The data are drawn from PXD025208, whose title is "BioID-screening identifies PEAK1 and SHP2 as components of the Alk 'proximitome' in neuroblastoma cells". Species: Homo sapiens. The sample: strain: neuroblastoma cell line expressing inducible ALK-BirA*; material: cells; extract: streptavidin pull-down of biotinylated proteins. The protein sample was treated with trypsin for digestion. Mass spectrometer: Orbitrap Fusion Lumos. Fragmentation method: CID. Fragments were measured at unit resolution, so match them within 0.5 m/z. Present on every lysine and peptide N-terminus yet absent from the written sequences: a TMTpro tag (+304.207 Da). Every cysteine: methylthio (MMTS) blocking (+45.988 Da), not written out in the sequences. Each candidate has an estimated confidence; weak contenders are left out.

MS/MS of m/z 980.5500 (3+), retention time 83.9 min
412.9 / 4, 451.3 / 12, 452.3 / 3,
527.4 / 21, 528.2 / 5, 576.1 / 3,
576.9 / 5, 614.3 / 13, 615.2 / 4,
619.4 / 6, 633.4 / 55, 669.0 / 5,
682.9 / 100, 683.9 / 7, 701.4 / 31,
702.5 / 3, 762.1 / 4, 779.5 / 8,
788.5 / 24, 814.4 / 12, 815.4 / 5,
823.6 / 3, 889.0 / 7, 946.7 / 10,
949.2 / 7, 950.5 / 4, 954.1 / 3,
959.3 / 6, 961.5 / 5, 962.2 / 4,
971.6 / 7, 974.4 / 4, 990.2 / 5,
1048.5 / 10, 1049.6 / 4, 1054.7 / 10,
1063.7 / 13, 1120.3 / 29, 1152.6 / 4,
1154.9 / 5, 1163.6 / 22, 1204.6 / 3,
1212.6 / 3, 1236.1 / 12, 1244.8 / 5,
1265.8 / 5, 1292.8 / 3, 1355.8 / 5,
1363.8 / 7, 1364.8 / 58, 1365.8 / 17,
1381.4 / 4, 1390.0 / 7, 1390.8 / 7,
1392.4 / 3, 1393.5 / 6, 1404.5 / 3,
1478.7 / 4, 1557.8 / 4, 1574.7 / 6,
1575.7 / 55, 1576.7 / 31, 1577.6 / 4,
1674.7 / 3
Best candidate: KGGSDVLVPWEDSFLSYK
Est. probability: 99%
Modified residues: only the fixed ones
Protein: Protein prune homolog 2 (PRUNE2, Q8WUY3)
Protein's organism: Homo sapiens
Measured neutral mass: 2938.628 Da
Fragment matches:
- y1, 451.3
- y1 M+1, 452.3
- b5²⁺, 527.4
- b6²⁺, 576.9
- y2, 614.3
- y2 M+1, 615.2
- b7²⁺, 633.4
- b8²⁺, 682.9
- y3, 701.4
- y3 M+1, 702.5
- y10²⁺, 788.5
- y4, 814.4
- y4 M+1, 815.4
- a3, 823.6
- b11²⁺, 889.0
- b12²⁺, 946.7
- y5, 961.5
- b13²⁺, 990.2
- y6, 1048.5
- y6 M+1, 1049.6
- b14-H2O²⁺, 1054.7
- b14²⁺, 1063.7
- b15²⁺, 1120.3
- b6, 1152.6
- y7 or b16²⁺, 1163.6
- b17-H2O²⁺, 1236.1
- b7, 1265.8
- y8, 1292.8
- b8, 1364.8
- b8 M+1, 1365.8
- y9, 1478.7
- y10-H2O, 1557.8
- y10, 1575.7
- y10 M+1, 1576.7
- y11, 1674.7